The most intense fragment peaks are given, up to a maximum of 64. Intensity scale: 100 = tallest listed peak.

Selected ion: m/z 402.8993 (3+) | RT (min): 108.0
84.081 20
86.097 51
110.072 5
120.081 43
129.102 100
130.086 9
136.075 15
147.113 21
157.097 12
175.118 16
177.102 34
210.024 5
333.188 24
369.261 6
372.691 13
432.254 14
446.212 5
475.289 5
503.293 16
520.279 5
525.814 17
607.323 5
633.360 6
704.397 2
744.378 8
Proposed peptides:
  KLYDIAAVASR, firm
Monoisotopic mass: 1205.6768 Da; Precursor mass error: -0.6 ppm; Intensity explained: 37%; Protein match: Transcriptional regulator, tetR family (PP_3300, Q88HQ3); Protein positions: 114-124; Species: Pseudomonas putida; Measured neutral mass: 1205.676 Da; Order not shown by the fragments: K1-D4, A9-S10
Explained peaks:
K-NH3 immonium: 84.08
L/I immonium: 86.10
Y immonium: 136.08
y1: 175.12
y3: 333.19
y4: 432.25
y5: 503.29
b4: 520.28
b5: 633.36
b6: 704.40

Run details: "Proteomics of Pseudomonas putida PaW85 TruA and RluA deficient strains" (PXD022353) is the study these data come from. Sample origin: Pseudomonas putida KT2440. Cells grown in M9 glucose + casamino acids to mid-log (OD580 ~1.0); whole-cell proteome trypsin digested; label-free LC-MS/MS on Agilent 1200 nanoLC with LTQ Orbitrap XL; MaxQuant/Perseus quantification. Experimental condition: strain: PaW85 (KT2440 isogenic); material: whole cells; genotype: wild type; medium: M9 glucose + casamino acids; time: mid-log phase. Protease used: trypsin. What were the spectra measured on? LTQ Orbitrap XL.